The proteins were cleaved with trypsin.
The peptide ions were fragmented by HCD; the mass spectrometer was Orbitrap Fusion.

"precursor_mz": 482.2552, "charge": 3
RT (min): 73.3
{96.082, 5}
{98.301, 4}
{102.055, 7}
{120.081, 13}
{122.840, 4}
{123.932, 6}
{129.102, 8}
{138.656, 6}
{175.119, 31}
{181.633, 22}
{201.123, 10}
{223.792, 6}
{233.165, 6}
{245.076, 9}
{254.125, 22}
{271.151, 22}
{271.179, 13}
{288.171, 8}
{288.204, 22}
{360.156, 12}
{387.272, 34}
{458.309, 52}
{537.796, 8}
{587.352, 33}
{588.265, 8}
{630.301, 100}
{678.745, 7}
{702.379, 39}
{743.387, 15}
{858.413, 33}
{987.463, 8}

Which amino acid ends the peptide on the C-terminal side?
Arginine, symbol R.

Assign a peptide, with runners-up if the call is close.
NRPFDLDEAVIR, 99%

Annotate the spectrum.
102.055 -> immonium E; 120.081 -> immonium F; 175.119 -> y1; 245.076 -> int. DE; 254.125 -> b2-NH3; 271.151 -> b2; 271.179 -> y2-NH3; 288.204 -> y2; 360.156 -> int. PFD; 387.272 -> y3; 458.309 -> y4; 587.352 -> y5; 588.265 -> int. PFDLD; 630.301 -> b5; 702.379 -> y6; 743.387 -> b6; 858.413 -> b7; 987.463 -> b8

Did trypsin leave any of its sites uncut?
No, none.